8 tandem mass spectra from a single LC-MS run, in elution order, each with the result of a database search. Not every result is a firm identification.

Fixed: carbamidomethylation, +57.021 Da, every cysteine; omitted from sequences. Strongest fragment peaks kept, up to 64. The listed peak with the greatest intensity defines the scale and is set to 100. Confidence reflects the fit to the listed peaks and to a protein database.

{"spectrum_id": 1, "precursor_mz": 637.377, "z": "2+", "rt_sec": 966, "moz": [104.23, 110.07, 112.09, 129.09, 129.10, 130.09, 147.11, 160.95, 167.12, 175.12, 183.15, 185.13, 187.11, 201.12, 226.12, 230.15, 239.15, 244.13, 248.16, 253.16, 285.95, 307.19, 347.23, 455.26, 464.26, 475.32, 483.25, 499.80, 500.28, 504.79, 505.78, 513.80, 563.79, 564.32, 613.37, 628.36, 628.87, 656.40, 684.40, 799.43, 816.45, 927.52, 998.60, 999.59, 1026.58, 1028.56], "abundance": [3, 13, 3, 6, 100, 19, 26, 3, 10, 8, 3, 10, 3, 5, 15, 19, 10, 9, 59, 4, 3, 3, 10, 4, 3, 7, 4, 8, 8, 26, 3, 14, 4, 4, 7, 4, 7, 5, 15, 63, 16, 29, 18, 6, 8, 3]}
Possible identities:
1) VRTE[+14.0157]LADKVTK (0.55)
2) VR[+14.0157]TELADKVTK (0.35)
The peaks do not settle the modification site.
Matched peaks, taking the likeliest candidate:
  112.09 immonium R-NH3
  129.10 y1-H2O
  130.09 y1-NH3
  147.11 y1
  185.13 internal-LA
  201.12 internal-VT
  230.15 y2-H2O
  239.15 b2-NH3
  244.13 internal-DK
  248.16 y2
  307.19 b5 2+
  347.23 y3
  455.26 b8-H2O 2+
  475.32 y4
  483.25 b4-NH3
  500.28 b4
  504.79 b9-H2O 2+
  513.80 b9 2+
  564.32 b10 2+
  613.37 b5
  628.36 precursor-H2O 2+
  628.87 precursor-NH3 2+
  656.40 a6
  684.40 b6
  799.43 b7
  927.52 b8
  998.60 a9
  1026.58 b9

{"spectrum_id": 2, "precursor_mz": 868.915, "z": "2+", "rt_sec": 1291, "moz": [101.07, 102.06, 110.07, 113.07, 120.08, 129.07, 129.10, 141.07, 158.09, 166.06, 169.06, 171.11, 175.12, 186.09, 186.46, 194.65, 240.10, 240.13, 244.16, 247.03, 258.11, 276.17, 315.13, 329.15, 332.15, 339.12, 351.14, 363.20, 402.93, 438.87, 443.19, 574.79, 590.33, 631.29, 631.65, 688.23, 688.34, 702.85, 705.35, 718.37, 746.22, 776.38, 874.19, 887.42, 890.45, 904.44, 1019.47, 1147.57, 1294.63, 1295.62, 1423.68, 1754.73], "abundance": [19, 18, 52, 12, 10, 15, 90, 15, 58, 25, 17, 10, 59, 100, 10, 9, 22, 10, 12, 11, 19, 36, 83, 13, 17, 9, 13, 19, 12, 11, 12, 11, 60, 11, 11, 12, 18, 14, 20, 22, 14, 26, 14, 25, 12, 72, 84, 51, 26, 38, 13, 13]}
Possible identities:
1) NAEQFKDQADK[+27.9949]ASTR (0.85)
Modifications: formylation on K11; Chemical formula: C71H113N23O28; Intensity explained: 65%; Stretches of unproven order: N1-A2, K11-A12
Matched peaks:
  101.07 immonium Q
  102.06 immonium E
  120.08 immonium F
  158.09 a2
  169.06 b2-NH3
  175.12 y1
  186.09 b2
  240.10 internal-EQ-H2O
  258.11 internal-EQ
  276.17 y2
  315.13 b3
  329.15 internal-AEQ
  363.20 y3
  443.19 b4
  590.33 y5
  702.85 y12-H2O 2+
  705.35 y6
  776.38 y7
  887.42 y8-NH3
  904.44 y8
  1019.47 y9
  1147.57 y10
  1294.63 y11
  1295.62 y11 isotope

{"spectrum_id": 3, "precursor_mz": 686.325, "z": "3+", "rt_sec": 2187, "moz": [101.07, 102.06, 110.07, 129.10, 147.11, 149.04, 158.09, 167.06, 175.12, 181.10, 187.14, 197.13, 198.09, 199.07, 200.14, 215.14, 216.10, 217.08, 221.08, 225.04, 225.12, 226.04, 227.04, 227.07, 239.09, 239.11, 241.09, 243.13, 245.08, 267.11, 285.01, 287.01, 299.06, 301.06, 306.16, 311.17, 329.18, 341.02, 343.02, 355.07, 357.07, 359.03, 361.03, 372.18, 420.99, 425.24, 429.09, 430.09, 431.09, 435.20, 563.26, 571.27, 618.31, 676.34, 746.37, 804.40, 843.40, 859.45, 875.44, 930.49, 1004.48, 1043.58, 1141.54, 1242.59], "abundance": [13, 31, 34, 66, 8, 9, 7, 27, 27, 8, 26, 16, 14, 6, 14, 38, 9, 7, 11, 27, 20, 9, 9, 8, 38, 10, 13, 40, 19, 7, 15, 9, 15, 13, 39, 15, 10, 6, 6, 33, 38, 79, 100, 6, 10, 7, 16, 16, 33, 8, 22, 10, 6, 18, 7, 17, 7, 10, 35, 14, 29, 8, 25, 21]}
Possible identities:
1) [+27.9949]-TLEDEAKTHEAQIQEMR (0.85)
Modifications: formylation on the N-terminus; Chemical formula: C84H137N25O33S; Intensity explained: 36%; Stretches of unproven order: T1-L2, D4-K7
Matched peaks:
  101.07 immonium Q
  102.06 a1
  110.07 immonium H
  158.09 y1-NH3
  175.12 y1
  215.14 a2
  225.12 b2-H2O
  243.13 b2
  306.16 y2
  311.17 internal-EAK-H2O
  329.18 internal-EAK
  435.20 y3
  563.26 y4
  571.27 y9 2+
  676.34 y5
  804.40 y6
  843.40 y14 2+
  875.44 y7
  1004.48 y8
  1141.54 y9
  1242.59 y10

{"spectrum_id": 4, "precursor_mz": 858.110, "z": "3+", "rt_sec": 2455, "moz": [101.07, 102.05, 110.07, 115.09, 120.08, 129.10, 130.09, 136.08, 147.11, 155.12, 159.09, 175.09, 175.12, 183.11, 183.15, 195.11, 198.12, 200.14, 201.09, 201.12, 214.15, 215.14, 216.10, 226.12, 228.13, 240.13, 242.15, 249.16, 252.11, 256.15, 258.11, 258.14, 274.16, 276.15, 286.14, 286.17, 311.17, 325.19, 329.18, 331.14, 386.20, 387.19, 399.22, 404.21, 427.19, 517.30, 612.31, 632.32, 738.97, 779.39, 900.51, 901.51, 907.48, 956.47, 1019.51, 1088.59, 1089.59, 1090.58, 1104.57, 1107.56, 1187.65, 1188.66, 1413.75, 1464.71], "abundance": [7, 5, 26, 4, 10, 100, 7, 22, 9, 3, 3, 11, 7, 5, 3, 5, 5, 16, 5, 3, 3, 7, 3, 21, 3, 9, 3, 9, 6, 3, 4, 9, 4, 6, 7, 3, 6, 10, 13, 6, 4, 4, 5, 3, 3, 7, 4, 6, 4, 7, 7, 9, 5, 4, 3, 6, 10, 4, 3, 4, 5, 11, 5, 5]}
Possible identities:
1) AKELW[+15.9949]QSIHNLEAEKFDLQEK (0.65)
Matched peaks:
  101.07 immonium Q
  102.05 immonium E
  110.07 immonium H
  120.08 immonium F
  129.10 y1-H2O
  130.09 y1-NH3
  147.11 y1
  159.09 immonium W
  183.11 b2-NH3
  200.14 b2
  258.14 y2-H2O
  276.15 y2
  311.17 b3-H2O
  329.18 b3
  386.20 y3-H2O
  387.19 y3-NH3
  404.21 y3
  517.30 y4
  612.31 b10 2+
  632.32 y5
  779.39 y6
  907.48 y7
  956.47 y16-NH3 2+
  1107.56 y9

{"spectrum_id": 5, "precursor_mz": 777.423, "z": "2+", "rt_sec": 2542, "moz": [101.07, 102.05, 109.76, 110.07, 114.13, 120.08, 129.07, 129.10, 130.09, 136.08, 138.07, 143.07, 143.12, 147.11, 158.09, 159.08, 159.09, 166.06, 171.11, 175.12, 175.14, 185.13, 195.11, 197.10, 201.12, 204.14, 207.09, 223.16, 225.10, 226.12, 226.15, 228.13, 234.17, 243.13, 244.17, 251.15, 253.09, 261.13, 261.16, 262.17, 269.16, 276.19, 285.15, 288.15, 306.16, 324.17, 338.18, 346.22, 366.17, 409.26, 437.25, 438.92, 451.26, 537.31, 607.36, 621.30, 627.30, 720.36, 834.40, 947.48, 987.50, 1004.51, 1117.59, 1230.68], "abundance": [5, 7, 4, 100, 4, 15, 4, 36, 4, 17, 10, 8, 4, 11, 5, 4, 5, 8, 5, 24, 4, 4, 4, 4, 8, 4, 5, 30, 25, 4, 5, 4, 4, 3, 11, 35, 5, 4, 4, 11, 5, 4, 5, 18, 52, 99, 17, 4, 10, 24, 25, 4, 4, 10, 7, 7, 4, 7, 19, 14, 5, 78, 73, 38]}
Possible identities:
1) VSHLLGINVTD[-18.0106]FTR (0.55)
2) VSHLLGINVT[-18.0106]DFTR (0.20)
3) VSHLLGINVTDFT[-18.0106]R (0.20)
The peaks do not settle the modification site.
Matched peaks, taking the likeliest candidate:
  110.07 immonium H
  120.08 immonium F
  143.12 internal-LG-CO
  158.09 y1-NH3
  171.11 internal-LG
  175.12 y1
  197.10 internal-SH-CO
  201.12 internal-VT
  207.09 internal-SH-H2O
  223.16 internal-HL-CO
  225.10 internal-SH
  228.13 internal-IN
  251.15 internal-HL
  285.15 internal-GIN
  306.16 b3-H2O
  324.17 b3
  338.18 internal-SHL
  409.26 a4
  437.25 b4
  451.26 internal-SHLL
  607.36 b6
  621.30 y5
  720.36 y6
  947.48 y8
  987.50 y9-NH3
  1004.51 y9
  1117.59 y10
  1230.68 y11

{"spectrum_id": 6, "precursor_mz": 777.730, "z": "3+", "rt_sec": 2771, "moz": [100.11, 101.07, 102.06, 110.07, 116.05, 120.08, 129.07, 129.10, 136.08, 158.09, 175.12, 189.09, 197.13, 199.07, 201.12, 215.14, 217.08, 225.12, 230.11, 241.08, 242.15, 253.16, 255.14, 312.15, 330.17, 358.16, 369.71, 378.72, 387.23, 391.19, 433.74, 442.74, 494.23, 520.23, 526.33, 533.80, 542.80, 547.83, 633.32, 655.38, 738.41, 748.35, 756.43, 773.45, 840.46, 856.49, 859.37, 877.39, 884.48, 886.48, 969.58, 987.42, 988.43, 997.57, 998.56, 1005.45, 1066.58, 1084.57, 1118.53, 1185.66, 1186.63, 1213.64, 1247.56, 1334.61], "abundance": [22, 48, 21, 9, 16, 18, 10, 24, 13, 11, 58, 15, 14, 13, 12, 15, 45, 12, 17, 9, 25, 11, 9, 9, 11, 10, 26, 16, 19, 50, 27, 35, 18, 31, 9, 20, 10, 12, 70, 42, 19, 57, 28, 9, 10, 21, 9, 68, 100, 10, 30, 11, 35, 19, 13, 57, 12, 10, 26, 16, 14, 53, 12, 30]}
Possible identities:
1) IRE[+14.0157]LETQISELQEDLESER (0.70)
2) IR[+14.0157]ELETQISELQEDLESER (0.10)
The peaks do not settle the modification site.
Matched peaks, taking the likeliest candidate:
  101.07 immonium Q
  102.06 immonium E
  158.09 y1-NH3
  175.12 y1
  189.09 internal-SE-CO
  199.07 internal-SE-H2O
  201.12 internal-IS
  217.08 internal-SE
  230.11 internal-TQ
  242.15 internal-QI
  253.16 b2-NH3
  312.15 internal-ISE-H2O
  330.17 internal-ISE
  358.16 internal-EDL
  369.71 b6-H2O 2+
  378.72 b6 2+
  391.19 y3
  433.74 b7-H2O 2+
  442.74 b7 2+
  494.23 y8-H2O 2+
  520.23 y4
  526.33 b4
  533.80 b9-H2O 2+
  542.80 b9 2+
  633.32 y5
  655.38 b5
  738.41 b6-H2O
  748.35 y6
  756.43 b6
  856.49 a7
  859.37 y7-H2O
  877.39 y7
  884.48 b7
  969.58 a8
  988.43 y8-NH3
  997.57 b8
  1005.45 y8
  1066.58 b9-H2O
  1118.53 y9
  1213.64 b10
  1247.56 y10
  1334.61 y11

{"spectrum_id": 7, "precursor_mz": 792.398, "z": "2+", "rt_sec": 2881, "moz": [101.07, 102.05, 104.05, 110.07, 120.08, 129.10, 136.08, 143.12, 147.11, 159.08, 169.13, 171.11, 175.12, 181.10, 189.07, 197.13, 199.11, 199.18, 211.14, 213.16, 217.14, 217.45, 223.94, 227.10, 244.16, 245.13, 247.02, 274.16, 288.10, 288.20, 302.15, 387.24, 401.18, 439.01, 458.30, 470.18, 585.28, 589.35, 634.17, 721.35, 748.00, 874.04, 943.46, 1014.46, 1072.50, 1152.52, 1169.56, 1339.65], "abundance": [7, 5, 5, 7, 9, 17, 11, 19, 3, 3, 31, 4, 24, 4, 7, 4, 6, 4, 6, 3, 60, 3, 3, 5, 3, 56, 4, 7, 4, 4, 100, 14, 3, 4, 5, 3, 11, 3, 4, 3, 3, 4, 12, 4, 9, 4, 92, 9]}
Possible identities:
1) IMGIPED[-18.0106]EQMGLLR (0.75)
2) IMGIPEDE[-18.0106]QMGLLR (0.15)
The peaks do not settle the modification site.
Matched peaks, taking the likeliest candidate:
  101.07 immonium Q
  102.05 immonium E
  104.05 immonium M
  143.12 internal-GI-CO
  171.11 internal-GI
  175.12 y1
  189.07 internal-MG
  199.11 internal-PE-CO
  211.14 internal-IP
  217.14 a2
  227.10 internal-PE
  245.13 b2
  274.16 a3
  288.20 y2
  302.15 b3
  458.30 y4
  585.28 y10 2+
  589.35 y5
  943.46 y8
  1072.50 y9
  1152.52 y10-NH3
  1169.56 y10
  1339.65 y12

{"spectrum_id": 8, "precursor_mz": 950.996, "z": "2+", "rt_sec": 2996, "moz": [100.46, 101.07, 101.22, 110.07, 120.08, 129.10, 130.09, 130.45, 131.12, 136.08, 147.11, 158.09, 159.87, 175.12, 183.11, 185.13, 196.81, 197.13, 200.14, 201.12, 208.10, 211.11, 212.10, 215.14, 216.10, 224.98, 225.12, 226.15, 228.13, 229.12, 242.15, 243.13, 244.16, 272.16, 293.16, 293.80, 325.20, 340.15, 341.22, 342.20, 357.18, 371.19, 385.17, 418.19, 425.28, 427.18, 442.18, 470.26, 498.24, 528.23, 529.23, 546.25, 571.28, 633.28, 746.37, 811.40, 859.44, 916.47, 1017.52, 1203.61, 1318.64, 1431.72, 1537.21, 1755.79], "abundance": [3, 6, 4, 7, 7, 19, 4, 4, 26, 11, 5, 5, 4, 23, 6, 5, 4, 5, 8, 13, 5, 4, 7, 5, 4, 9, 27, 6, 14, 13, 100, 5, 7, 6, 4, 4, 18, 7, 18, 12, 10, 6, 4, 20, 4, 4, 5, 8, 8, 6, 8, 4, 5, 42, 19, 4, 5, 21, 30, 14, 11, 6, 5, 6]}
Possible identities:
1) LQVELDSVTGLLSQSD[-18.0106]SK (0.50)
2) LQVELDSVTGLLSQS[-18.0106]DSK (0.20)
3) LQVELDSVTGLLSQSDS[-18.0106]K (0.20)
The peaks do not settle the modification site.
Matched peaks, taking the likeliest candidate:
  101.07 immonium Q
  129.10 y1-H2O
  130.09 y1-NH3
  147.11 y1
  183.11 internal-VT-H2O
  200.14 internal-QV-CO
  201.12 internal-VT
  211.11 internal-VE-H2O
  215.14 internal-EL-CO
  216.10 internal-SQ
  225.12 b2-NH3
  228.13 internal-QV
  229.12 internal-VE
  242.15 b2
  243.13 internal-EL
  272.16 internal-TGL
  341.22 b3
  342.20 internal-VEL
  357.18 internal-QVE
  418.19 y4
  470.26 b4
  529.23 y5-NH3
  546.25 y5
  633.28 y6
  746.37 y7
  859.44 y8
  916.47 y9
  1017.52 y10
  1203.61 y12
  1318.64 y13
  1431.72 y14

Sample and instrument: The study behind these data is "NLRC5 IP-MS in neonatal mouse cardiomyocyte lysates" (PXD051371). Organism: Mus musculus. Enzymatic digestion was performed using trypsin. Instrument: Q Exactive HF; fragmentation: HCD.